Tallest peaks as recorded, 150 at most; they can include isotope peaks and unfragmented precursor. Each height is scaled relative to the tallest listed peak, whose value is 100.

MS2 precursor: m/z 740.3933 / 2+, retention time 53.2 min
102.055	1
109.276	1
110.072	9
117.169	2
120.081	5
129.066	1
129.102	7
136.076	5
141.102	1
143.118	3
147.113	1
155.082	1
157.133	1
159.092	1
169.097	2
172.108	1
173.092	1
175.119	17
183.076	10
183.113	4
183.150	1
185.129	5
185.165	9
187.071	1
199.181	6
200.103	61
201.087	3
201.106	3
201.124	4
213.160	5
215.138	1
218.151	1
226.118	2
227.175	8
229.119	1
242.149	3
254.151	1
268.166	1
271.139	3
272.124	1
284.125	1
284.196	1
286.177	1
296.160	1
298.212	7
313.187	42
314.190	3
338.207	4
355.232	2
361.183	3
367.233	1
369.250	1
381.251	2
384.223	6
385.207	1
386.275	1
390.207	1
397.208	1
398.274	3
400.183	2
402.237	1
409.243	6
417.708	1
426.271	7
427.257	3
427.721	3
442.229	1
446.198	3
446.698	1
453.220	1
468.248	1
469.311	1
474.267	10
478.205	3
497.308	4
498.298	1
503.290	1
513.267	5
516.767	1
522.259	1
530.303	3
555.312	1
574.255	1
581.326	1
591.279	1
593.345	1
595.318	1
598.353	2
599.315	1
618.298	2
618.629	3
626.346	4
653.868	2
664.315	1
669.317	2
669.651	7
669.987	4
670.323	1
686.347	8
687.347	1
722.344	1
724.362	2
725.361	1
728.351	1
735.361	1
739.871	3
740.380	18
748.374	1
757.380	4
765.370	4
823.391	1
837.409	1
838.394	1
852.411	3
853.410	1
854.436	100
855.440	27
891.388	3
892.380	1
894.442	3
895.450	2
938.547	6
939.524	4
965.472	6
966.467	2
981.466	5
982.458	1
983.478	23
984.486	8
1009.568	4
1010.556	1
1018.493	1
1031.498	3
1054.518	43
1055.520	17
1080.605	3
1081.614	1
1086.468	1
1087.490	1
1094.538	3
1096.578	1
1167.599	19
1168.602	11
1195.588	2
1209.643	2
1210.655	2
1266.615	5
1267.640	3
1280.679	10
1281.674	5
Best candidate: AQLLAEPAPDLADR
Conf.: confident
Mods: none | Formula: C64H106N18O22 | Mass error: -0.6 ppm | Matched intensity: 69% | Protein: Conserved hypothetical membrane protein (Pden_3903, A1B8X5) | Residues: 450-463 | Taxon: Paracoccus denitrificans | Precursor neutral mass: 1478.772 Da
Peaks accounted for: 102.055 E immonium, 141.102 internal-PA-CO, 157.133 internal-LA-CO, 169.097 internal-PA, 172.108 a2, 173.092 internal-AE-CO, 175.119 y1, 183.076 b2-NH3, 185.129 internal-LA, 187.071 internal-AD, 199.181 internal-LL-CO, 200.103 b2, 201.087 internal-AE, 201.106 b2 isotope, 201.124 internal-DL-CO, 227.175 internal-LL, 229.119 internal-DL, 242.149 internal-QL, 284.125 internal-APD, 296.160 b3-NH3, 298.212 internal-LLA, 313.187 b3, 314.190 b3 isotope, 355.232 internal-QLL, 361.183 y3, 397.208 internal-APDL, 398.274 a4, 409.243 b4-NH3, 426.271 b4, 427.257 internal-LLAE, 427.721 y8^2+, 469.311 a5, 474.267 y4, 497.308 b5, 598.353 a6, 626.346 b6, 669.317 y6-NH3, 686.347 y6, 687.347 y6 isotope, 757.380 y7, 837.409 y8-NH3, 854.436 y8, 855.440 y8 isotope, 965.472 y9-H2O, 966.467 y9-H2O isotope, 983.478 y9, 984.486 y9 isotope, 1054.518 y10, 1055.520 y10 isotope, 1167.599 y11, 1168.602 y11 isotope, 1280.679 y12, 1281.674 y12 isotope

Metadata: Sample origin: Paracoccus denitrificans SD1. Experimental condition: material: cells. Protease: trypsin. Run on Orbitrap Exploris 480, fragmented with HCD.